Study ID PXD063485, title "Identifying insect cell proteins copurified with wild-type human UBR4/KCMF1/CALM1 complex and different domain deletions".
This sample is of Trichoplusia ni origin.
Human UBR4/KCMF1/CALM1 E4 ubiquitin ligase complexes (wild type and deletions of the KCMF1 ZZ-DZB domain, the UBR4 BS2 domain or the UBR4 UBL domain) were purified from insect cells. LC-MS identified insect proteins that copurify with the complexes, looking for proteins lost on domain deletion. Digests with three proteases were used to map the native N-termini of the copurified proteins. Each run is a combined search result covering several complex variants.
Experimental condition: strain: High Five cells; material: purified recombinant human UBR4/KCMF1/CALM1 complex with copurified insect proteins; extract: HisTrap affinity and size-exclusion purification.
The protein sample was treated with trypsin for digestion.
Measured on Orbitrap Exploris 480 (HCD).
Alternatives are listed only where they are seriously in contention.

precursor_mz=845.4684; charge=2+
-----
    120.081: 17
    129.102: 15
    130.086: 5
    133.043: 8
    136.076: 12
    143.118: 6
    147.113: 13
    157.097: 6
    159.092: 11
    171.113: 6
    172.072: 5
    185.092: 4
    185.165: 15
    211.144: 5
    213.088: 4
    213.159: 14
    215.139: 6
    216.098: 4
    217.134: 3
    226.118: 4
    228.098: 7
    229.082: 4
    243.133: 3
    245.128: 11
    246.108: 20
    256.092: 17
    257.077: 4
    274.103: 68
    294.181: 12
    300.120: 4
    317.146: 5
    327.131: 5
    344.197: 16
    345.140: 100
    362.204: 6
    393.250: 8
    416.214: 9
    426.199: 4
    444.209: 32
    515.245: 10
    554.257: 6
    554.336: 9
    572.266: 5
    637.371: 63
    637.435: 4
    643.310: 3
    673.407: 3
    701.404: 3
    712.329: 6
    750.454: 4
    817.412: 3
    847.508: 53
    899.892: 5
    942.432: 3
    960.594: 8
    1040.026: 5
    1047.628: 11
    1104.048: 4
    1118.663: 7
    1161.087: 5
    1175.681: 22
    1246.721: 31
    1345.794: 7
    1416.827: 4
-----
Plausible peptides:
* (+57.02)-SEAVAGASLPLPFVFK, 50%
* SE(+57.02)AVAGASLPLPFVFK, 20%
* something else, 30%
What each peak is (first sequence): b3 = 345.140 | b2 = 274.103 | y5 = 637.371 | y7 = 847.508 | b4 = 444.209 | y12 = 1246.721 | y11 = 1175.681 | a2 = 246.108 | imm F = 120.081 | b2-18 = 256.092 | int. PFV = 344.197 | y1-18 = 129.102 | y1 = 147.113 | y2 = 294.181 | y9 = 1047.628 | int. PF = 245.128 | b5 = 515.245 | int. PLPFV = 554.336 | a4 = 416.214 | y8 = 960.594 | y3 = 393.250 | y10 = 1118.663 | y13 = 1345.794 | int. AV = 171.113 | b6-18 = 554.257 | int. AV-28 = 143.118 | b8-18 = 712.329 | a3 = 317.146 | b6 = 572.266 | y1-17 = 130.086 | b3-18 = 327.131 | int. LP = 211.144 | y14 = 1416.827 | int. GAS = 216.098 | b4-18 = 426.199 | y6 = 750.454 | int. PLPFVF = 701.404 | b7 = 643.310 | int. PF-28 = 217.134